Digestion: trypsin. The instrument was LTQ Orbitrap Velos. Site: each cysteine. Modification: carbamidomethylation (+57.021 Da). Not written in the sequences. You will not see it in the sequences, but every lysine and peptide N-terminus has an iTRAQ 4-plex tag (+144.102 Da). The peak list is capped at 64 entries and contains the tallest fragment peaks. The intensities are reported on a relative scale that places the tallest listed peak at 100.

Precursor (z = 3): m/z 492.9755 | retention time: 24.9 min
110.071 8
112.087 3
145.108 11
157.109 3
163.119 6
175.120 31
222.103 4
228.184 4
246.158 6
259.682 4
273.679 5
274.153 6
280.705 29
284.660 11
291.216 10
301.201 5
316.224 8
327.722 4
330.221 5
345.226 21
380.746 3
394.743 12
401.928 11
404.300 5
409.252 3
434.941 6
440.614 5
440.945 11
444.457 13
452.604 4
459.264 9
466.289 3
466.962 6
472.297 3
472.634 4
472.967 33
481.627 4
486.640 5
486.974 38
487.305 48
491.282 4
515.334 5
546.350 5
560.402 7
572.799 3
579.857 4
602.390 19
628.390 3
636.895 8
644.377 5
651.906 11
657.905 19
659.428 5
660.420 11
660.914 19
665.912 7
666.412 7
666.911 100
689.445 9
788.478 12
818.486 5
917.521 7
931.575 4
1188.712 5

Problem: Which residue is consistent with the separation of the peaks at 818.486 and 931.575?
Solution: Observed 113.089, residue mass 113.084, matched to leucine or isoleucine (L/I).

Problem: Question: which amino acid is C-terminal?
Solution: R, that is, arginine.

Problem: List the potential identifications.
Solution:
1. EKLEELKR | near certain

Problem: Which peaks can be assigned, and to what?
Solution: y1 = 175.12, y3 = 560.40, y3²⁺ = 280.71, y4 = 689.45, y4²⁺ = 345.23, y5 = 818.49, y6 = 931.58, y6²⁺ = 466.29, y7²⁺ = 602.39, y7³⁺ = 401.93, b1 = 274.15, b2 = 546.35, b2²⁺ = 273.68, b3²⁺ = 330.22, b4 = 788.48, b4²⁺ = 394.74, b5 = 917.52, b5²⁺ = 459.26, b7²⁺ = 651.91, y1-H2O = 157.11, a1 = 246.16, p-H2O³⁺ = 486.97, p-NH3³⁺ = 487.31, internal KLE = 515.33, internal KLEE = 644.38, R-NH3 immonium = 112.09, whole tag = 145.11